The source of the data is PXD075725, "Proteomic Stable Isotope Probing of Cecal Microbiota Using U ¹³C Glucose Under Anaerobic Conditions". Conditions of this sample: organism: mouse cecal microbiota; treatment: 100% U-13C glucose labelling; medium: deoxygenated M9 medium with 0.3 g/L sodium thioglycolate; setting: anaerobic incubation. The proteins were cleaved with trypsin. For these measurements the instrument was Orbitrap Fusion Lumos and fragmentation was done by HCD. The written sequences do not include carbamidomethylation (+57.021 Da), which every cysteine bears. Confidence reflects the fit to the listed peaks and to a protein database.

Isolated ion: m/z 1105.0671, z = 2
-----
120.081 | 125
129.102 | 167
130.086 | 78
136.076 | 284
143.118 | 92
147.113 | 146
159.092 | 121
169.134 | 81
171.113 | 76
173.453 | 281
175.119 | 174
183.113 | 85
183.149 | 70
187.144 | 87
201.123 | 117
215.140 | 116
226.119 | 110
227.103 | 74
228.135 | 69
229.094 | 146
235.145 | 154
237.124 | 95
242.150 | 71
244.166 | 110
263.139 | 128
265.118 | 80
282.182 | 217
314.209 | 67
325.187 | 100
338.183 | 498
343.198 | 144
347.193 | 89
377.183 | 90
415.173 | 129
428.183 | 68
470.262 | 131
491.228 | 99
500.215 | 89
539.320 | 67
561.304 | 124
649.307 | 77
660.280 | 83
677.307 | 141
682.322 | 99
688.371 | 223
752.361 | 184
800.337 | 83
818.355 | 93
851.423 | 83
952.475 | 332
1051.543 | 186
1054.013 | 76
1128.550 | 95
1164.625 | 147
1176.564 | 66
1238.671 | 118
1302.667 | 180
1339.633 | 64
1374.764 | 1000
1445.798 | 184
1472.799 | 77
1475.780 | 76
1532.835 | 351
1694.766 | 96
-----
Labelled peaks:
y(12)+	1374.76
y(2)+	338.18
y(14)+	1532.84
y(8)+	952.48
immonium Y	136.08
int(API)	282.18
y(9)+	1051.54
y(6)+	752.36
y(13)+	1445.80
y(1)+	175.12
a(2)+	235.15
y(10)+	1164.63
int(NN)	229.09
b(5)+	677.31
int(NNW)	415.17
b(2)+	263.14
immonium W	159.09
int(VT)	201.12
b(4)+	491.23
b(7)-NH3+	818.36
b(3)+	377.18
int(VT-H2O)	183.11
y(7)+	851.42
b(5)-NH3+	660.28
a(5)+	649.31
int(LVT)	314.21
Candidates, best first:
1. YVNNWSAPILVTVGELDYR (high, 99%)
Molecular formula: C102H153N25O30
Calculated monoisotopic mass: 2208.1215 Da
Mass error: -0.8 ppm
Explained intensity: 56%
Bonds covered: 13 of 18
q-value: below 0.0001
Precursor neutral mass: 2208.120 Da
Order not shown by the fragments: Y1-V2, P8-I9, G14-D17